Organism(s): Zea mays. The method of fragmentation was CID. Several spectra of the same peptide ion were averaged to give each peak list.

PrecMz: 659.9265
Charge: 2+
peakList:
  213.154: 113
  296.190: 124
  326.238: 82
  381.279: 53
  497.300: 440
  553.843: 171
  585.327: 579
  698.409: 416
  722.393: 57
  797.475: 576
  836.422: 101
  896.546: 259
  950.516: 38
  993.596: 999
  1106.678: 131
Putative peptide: VILPVVLPALER [firm]
Formula: C63H111N15O15
Calculated mass: 1317.8384 Da
Explained intensity: 94%
Bond coverage: 6 of 11
Order not shown by the fragments: V1-I2, P8-R12
Peak annotations: 993.596 (y9) | 585.327 (y5) | 797.475 (y7) | 497.300 (y9(2+)) | 698.409 (y6) | 896.546 (y8) | 553.843 (y10(2+)) | 1106.678 (y10) | 296.190 (internal PVV) | 213.154 (b2) | 326.238 (b3)